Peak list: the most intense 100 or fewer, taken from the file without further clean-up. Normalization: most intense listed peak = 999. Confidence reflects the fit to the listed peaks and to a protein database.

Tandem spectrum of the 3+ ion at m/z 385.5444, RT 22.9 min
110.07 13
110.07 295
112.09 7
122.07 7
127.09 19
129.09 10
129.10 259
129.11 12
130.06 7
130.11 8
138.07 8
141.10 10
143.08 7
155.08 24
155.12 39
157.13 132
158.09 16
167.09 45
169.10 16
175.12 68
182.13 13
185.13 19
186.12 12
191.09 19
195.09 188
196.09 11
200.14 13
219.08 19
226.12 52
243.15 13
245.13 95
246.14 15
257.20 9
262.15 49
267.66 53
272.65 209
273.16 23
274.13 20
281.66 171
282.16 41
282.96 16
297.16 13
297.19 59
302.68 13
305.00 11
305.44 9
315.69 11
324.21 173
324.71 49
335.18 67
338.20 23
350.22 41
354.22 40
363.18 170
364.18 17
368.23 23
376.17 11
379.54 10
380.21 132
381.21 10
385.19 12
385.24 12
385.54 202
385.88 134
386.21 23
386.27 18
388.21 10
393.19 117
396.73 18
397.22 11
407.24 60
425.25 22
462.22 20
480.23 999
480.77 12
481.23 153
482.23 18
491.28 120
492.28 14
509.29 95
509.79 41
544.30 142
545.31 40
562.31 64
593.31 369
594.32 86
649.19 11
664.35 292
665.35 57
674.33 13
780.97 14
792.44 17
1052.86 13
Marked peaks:
- 175.12: y1
- 262.15: y2
- 393.19: y3
- 480.23: y4
- 593.31: y5
- 297.16: y5²⁺
- 664.35: y6
- 792.44: y7
- 396.73: y7²⁺
- 480.77: y9²⁺
- 509.29: y10²⁺
- 195.09: b2
- 363.18: b4
- 491.28: b5
- 246.14: b5²⁺
- 562.31: b6
- 281.66: b6²⁺
- 338.20: b7²⁺
- 158.09: y1-NH3
- 245.13: y2-NH3
- 376.17: y3-NH3
- 462.22: y4-H2O
- 388.21: y7-NH3²⁺
- 274.13: b3-H2O
- 544.30: b6-H2O
- 272.65: b6-H2O²⁺
- 167.09: a2
- 335.18: a4
- 379.54: precursor-H2O³⁺
- 385.54: precursor³⁺
- 127.09: internal GP-CO
- 141.10: internal PA-CO
- 155.08: internal GP
- 157.13: internal AI-CO
- 169.10: internal PA
- 185.13: internal AI
- 191.09: internal SM-CO
- 200.14: internal AK
- 219.08: internal SM
- 226.12: internal GPA
- 297.19: internal PAK
- 354.22: internal GPAK
- 368.23: internal PAKA
- 110.07: imm. H
- 112.09: imm. R-NH3
- 129.11: imm. R
- 196.09: b2 iso1
- 273.16: b6-H2O²⁺ iso1
- 282.16: b6²⁺ iso1
- 364.18: b4 iso1
- 385.88: precursor³⁺ iso1
- 386.21: precursor³⁺ iso2
- 481.23: y4 iso1
- 482.23: y4 iso2
- 492.28: b5 iso1
- 509.79: y10²⁺ iso1
- 545.31: b6-H2O iso1
- 594.32: y5 iso1
- 665.35: y6 iso1
Candidates:
#1 HGPAKAISMSR - 99%
Chemical formula: C48H83N17O14S | Mass error: +7.6 ppm | Bonds covered: 9 of 10 | Protein's organism: Homo sapiens | Precursor neutral mass: 1153.611 Da

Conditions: The analysed material came from Homo sapiens. The protein sample was treated with trypsin for digestion. Fragmented using HCD.